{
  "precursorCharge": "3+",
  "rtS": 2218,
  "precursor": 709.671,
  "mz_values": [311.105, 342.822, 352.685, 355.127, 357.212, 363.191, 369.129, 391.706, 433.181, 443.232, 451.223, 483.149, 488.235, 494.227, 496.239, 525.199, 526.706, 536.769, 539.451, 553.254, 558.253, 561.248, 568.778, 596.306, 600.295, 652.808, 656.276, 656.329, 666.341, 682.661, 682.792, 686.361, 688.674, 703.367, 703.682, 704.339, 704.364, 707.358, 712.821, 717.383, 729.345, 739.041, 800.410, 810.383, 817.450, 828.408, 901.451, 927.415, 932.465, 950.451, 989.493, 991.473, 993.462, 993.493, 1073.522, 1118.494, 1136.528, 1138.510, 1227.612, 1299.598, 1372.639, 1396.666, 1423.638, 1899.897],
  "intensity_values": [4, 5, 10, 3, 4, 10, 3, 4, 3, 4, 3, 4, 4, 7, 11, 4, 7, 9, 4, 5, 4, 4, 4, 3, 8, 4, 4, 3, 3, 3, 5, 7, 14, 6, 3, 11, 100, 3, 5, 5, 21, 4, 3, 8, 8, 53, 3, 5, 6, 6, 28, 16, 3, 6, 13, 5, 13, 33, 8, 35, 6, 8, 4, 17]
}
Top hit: DIKEQDVYM(ox)GDIPLMTDK
Confidence in the match: near certain
Other contenders: none
Molecular formula: C91H147N21O33S2
Monoisotopic mass: 2125.9912 Da
Intensity explained: 63%
Cleavages seen: 10 of 17
Protein match: DNA-directed RNA polymerase subunit beta (rpoB, B8GZW7)
Location: 122-139
Protein's organism: Caulobacter vibrioides
Measured neutral mass: 2125.991 Da
Order not fixed by the main ion series: D1-K3, E4-D6, P13-L14, T16-K18
Fragment annotation:
363.191 y3+
494.227 y4+
704.364 y6+
352.685 y6++
817.450 y7+
932.465 y8+
989.493 y9+
1136.528 y10+
1299.598 y11+
357.212 b3+
729.345 b6+
828.408 b7+
991.473 b8+
496.239 b8++
1138.510 b9+
1423.638 b12+
686.361 y6-H2O+
800.410 y7-NH3+
596.306 b5-H2O+
561.248 b9-NH3++
311.105 int. YM(ox)
443.232 int. PLMT
525.199 int. DVYM(ox)

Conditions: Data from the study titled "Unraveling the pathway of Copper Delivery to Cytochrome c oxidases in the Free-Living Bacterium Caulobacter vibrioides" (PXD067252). The sample comes from Caulobacter vibrioides NA1000. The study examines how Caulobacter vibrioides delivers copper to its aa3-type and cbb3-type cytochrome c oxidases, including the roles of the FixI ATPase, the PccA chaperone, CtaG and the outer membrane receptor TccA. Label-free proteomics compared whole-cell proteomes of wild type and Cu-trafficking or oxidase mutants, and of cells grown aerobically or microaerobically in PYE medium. Sample conditions: strain: NA1000; material: whole cells. enzyme=trypsin. These spectra were measured on timsTOF Pro.